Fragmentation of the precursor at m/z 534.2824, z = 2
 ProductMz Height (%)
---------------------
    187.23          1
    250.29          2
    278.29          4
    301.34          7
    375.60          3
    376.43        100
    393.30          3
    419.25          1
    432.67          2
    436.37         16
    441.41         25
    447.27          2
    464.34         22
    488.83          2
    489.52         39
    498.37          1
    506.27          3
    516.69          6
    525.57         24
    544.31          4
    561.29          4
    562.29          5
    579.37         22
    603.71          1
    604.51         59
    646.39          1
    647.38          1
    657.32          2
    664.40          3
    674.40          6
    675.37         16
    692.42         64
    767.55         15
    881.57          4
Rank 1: EGNYDLK(tmt) [98%]
PTMs: a TMT 6/10/11-plex tag on K7
Monoisotopic mass: 1066.5498 Da
Matched intensity: 92%
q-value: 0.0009
From protein: Putative HERC2-like protein 3 (HERC2P3, Q9BVR0)
Position in protein: 649-655
Species: Homo sapiens
Fragment ions: 187.23 b2, 301.34 b3, 376.43 y1, 436.37 a4, 441.41 y5++, 447.27 b4-NH3, 464.34 b4, 489.52 y2, 525.57 prec-H2O++, 561.29 b5-H2O, 562.29 b5-NH3, 579.37 b5, 604.51 y3, 664.40 a6, 674.40 b6-H2O, 675.37 b6-NH3, 692.42 b6, 767.55 y4, 881.57 y5

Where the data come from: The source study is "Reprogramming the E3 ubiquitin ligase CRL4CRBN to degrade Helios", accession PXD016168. Species of origin: Homo sapiens. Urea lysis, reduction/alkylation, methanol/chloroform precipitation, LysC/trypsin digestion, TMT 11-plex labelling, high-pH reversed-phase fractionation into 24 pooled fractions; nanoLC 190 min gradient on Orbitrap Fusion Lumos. Recorded for this sample: run type: fraction series; strain: Jurkat; material: cells; health: T-cell acute lymphoblastic leukemia cell line; time: 4 hours; tmt channels: vehicle (DMSO) x3, ALV1 1 µM, ALV2 1 µM; fraction: 23. The digesting enzyme was trypsin. The measurements used Orbitrap Fusion Lumos as the mass spectrometer and CID for fragmentation. Fragments were measured at unit resolution, so match them within 0.5 m/z.